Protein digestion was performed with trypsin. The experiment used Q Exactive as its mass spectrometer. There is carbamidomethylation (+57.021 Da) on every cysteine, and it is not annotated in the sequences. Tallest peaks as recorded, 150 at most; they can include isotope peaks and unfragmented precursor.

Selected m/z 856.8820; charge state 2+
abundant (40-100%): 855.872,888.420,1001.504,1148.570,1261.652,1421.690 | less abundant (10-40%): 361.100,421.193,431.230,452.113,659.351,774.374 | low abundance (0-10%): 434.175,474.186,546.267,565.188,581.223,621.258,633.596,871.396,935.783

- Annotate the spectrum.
  431.230 -> y5; 546.267 -> y6 +D; 659.351 -> y7 +L; 774.374 -> y8 +D; 888.420 -> y9 +N; 1001.504 -> y10 +I; 1148.570 -> y11 +F; 1261.652 -> y12 +L; 1421.690 -> y13 +C; 452.113 -> b3 +MCC; 565.188 -> b4 +L; 871.396 -> y9-17; 421.193 -> int. CLF; 581.223 -> int. CCLF

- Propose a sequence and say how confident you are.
  1. MCCLFINDLDAGAGR, probability 99%